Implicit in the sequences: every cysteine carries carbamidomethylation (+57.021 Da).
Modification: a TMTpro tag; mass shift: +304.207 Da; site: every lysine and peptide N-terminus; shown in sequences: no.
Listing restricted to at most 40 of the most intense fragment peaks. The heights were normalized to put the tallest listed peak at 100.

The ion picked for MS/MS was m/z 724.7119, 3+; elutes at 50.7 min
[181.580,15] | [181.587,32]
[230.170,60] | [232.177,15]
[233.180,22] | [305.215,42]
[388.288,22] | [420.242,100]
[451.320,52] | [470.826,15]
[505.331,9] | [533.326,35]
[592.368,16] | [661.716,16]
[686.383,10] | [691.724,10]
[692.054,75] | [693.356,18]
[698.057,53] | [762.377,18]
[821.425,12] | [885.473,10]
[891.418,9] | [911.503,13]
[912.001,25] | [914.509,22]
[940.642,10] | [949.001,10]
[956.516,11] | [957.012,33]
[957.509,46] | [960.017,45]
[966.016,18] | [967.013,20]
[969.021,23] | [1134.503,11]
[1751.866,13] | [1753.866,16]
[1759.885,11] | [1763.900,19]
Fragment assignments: y1 at 451.320 | y3 at 940.642 | y3 2+ at 470.826 | y5 2+ at 592.368 | b1 at 420.242 | b2 at 533.326 | b3 at 693.356 | b4-H3PO4 at 762.377 | b5-H3PO4 at 891.418 | b7-H3PO4 at 1134.503 | a2 at 505.331 | precursor-H3PO4 3+ at 692.054 | tag ion at 305.215
Candidate: DICS[Phospho]ENEGKK, firm, 99%
Elemental formula: C70[13C]21H154N17[15N]6O32PS | Mass error: +1.1 ppm | Matched intensity: 40% | Cleavages seen: 6 of 9 | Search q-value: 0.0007 | Protein: Hexose transporter 1 (HT1, Q7KWJ5) | Position in protein: 7-16 | Organism: Plasmodium falciparum | Measured neutral mass: 2171.114 Da

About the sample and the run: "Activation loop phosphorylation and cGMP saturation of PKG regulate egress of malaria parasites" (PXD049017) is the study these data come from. The sample is from Plasmodium falciparum 3D7. The sample: strain: 3D7; material: schizonts; treatment: compound 2 for 2 h then washout for 15 min; extract: phosphopeptides (SMOAC TiO2 and Fe-NTA), high pH reversed-phase fraction; tmt mix: PKG-GFP control, pkg T695A and pkg T695E lines (rapamycin treated), 3 biological x 2 technical replicates; fraction: 4. Protein digestion was performed with trypsin. Note that the data were acquired on Orbitrap Eclipse with HCD fragmentation.